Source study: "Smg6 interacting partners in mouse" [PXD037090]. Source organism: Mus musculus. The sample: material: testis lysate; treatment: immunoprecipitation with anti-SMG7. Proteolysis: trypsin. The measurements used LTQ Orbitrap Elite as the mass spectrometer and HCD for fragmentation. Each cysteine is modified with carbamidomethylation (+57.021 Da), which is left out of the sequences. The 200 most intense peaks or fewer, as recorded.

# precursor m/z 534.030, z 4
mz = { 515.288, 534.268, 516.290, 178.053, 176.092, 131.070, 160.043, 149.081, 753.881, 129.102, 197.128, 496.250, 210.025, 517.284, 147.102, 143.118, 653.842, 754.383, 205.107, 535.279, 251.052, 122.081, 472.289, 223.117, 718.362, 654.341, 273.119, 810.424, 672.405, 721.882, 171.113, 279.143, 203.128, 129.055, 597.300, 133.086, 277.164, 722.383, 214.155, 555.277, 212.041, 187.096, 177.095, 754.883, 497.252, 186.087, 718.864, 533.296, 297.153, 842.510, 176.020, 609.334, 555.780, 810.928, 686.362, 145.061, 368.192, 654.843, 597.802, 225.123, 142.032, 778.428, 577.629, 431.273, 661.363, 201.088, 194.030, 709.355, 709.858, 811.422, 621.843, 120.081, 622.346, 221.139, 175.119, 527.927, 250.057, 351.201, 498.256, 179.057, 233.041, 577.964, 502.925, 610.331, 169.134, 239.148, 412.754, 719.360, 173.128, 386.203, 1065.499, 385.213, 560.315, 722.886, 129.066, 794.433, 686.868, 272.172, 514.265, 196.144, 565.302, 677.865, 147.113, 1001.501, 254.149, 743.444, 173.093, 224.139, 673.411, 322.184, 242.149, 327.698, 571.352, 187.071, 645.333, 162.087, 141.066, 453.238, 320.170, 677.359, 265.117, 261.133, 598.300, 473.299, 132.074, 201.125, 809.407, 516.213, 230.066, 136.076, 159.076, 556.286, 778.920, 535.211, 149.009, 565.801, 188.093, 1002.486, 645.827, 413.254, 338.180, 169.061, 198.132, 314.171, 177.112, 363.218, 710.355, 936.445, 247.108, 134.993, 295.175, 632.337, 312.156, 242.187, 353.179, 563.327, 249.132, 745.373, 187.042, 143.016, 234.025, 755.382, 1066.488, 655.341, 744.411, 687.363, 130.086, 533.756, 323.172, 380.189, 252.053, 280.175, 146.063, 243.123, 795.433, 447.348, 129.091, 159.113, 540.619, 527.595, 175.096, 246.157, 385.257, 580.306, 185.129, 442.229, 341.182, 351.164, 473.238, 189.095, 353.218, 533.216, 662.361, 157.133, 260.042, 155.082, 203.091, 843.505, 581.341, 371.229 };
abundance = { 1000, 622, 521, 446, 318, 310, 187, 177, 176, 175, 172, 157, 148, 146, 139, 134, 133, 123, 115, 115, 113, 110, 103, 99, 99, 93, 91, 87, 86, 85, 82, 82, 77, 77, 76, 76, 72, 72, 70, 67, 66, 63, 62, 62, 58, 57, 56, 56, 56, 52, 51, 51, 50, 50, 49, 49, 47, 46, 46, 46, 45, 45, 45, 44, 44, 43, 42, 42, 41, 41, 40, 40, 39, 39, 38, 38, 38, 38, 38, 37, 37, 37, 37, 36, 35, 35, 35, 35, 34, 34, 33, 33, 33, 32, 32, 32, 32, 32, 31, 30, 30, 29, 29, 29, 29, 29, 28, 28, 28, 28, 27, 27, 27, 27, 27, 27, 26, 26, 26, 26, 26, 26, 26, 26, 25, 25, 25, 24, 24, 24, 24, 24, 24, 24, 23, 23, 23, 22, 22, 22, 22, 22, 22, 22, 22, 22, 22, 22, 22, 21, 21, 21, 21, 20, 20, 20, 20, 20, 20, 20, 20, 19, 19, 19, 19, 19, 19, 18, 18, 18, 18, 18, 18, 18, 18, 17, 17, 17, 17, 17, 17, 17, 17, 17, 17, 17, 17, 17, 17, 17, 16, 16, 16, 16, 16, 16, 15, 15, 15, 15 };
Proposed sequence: QLSGQLAELKEQM[Oxidation]TEQRK
P(correct): 99%
PTMs: oxidation on M13; Monoisotopic mass: 2132.0896 Da; Explained intensity: 25%; Neutral mass: 2132.091 Da; Residues the ladder does not order: Q1-L2, S3-G4, E11-M13, Q16-R17
Fragment ions: y1-H2O (129.102), y1-NH3 (130.086), y1 (147.113), a2 (214.155), b2-H2O (224.139), b2-NH3 (225.123), b2 (242.149), b3-NH3 (312.156), b4-H2O (368.192), b4 (386.203), y3 (431.273), b5-H2O (496.250), b5-H2O iso1 (497.252), b5-H2O iso2 (498.256), y12+++ (502.925), b5 (514.265), y13+++ (540.619), y4 (560.315), y9-CH4SO++ (565.302), y9-CH4SO++ iso1 (565.801), y9++ (597.300), y9++ iso1 (597.802), y9++ iso2 (598.300), b6-H2O (609.334), y10-CH4SO++ (621.843), y10-CH4SO++ iso1 (622.346), y10-NH3++ (645.333), y10++ (653.842), y10++ iso1 (654.341), y10++ iso2 (654.843), y10++ iso3 (655.341), y5 (661.363), y5 iso1 (662.361), y11-CH4SO++ (686.362), y11-CH4SO++ iso1 (686.868), y11-H2O++ (709.355), y11-H2O++ iso1 (709.858), y11-H2O++ iso2 (710.355), y11++ (718.362), y11++ iso1 (718.864), y11++ iso2 (719.360), y12-CH4SO++ (721.882), y12-CH4SO++ iso1 (722.383), y12-CH4SO++ iso2 (722.886), y12-NH3++ (745.373), y12++ (753.881), y12++ iso1 (754.383), y12++ iso2 (754.883), y12++ iso3 (755.382), y13-CH4SO++ (778.428), b8-H2O (809.407), y13++ (810.424), y13++ iso1 (810.928), y13++ iso2 (811.422), y8-CH4SO (1001.501), y8 (1065.499)